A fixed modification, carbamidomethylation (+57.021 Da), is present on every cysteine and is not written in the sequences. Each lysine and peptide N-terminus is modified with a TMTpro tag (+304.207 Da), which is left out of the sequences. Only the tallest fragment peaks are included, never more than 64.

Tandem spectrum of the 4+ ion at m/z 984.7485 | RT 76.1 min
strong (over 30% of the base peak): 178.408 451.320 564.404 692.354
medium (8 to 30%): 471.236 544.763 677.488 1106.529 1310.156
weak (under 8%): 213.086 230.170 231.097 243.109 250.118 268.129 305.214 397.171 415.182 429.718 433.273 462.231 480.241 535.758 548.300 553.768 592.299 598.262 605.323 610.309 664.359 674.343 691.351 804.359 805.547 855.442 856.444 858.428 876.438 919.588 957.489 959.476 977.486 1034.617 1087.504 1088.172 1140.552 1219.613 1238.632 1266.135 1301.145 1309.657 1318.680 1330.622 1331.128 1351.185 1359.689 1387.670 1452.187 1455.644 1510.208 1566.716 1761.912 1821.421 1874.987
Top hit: QDGSPSTELVSGGSDNQVIHW(+31.99)EIEDNQLLK
How sure: more likely than not
Close rivals: nothing close
Neutral mass: 3934.965 Da
Identified fragments:
ion	m/z
internal-TE-H2O	213.086
internal-TE	231.097
internal-NQ	243.109
tag ion	305.214
internal-PSTE	415.182
b1	433.273
y1	451.320
b2	548.300
y2	564.404
internal-IHW(+31.99)E	598.262
b3	605.323
a4	664.359
b4-H2O	674.343
y3	677.488
b4	692.354
y4	805.547
b6-H2O	858.428
b6	876.438
y5	919.588
b7-H2O	959.476
b7	977.486
y6	1034.617
b8	1106.529
b9	1219.613
y19^2	1266.135
y20-NH3^2	1301.145
y20^2	1309.657
y20^2 iso1	1310.156
b10	1318.680
b22^2	1330.622
b22^2 iso1	1331.128

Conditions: The sample comes from Homo sapiens. Digest: trypsin. The instrument in this experiment was Orbitrap Fusion Lumos; ions were fragmented by HCD.